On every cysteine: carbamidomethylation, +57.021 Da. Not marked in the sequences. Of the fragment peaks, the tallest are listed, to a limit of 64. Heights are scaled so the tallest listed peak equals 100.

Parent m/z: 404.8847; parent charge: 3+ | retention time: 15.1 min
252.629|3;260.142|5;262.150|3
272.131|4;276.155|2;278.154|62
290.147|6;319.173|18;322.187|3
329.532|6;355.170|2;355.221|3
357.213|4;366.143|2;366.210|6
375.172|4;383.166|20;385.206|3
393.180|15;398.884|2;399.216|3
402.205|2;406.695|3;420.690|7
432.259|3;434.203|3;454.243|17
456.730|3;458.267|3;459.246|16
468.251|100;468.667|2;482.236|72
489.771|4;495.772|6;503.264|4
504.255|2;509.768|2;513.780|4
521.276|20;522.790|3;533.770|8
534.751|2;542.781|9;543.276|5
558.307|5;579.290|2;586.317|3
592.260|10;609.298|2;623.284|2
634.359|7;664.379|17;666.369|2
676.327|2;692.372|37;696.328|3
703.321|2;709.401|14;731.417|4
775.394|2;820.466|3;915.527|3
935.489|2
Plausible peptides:
1) HNVDILVGAM(+15.99)K - 80%
2) other - 20%
Neutral mass: 1211.632 Da
Peak identities:
m/z 692.37: b6+
m/z 521.28: y5+
m/z 664.38: a6+
m/z 533.77: b10++
m/z 634.36: y6+
m/z 290.15: b5++
m/z 252.63: y5-NH3++
m/z 579.29: b5+
m/z 398.88: parent-H2O+++
Further peaks fit a co-eluting peptide: RDWSGTHVEDLGSR/4 at m/z 404.45, with y2+ 262.15, y3+ 319.17, y4+ 432.26, y6+ 676.33, y7+ 775.39

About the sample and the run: Proteins were digested with trypsin. Acquisition: HCD on Orbitrap Exploris 480.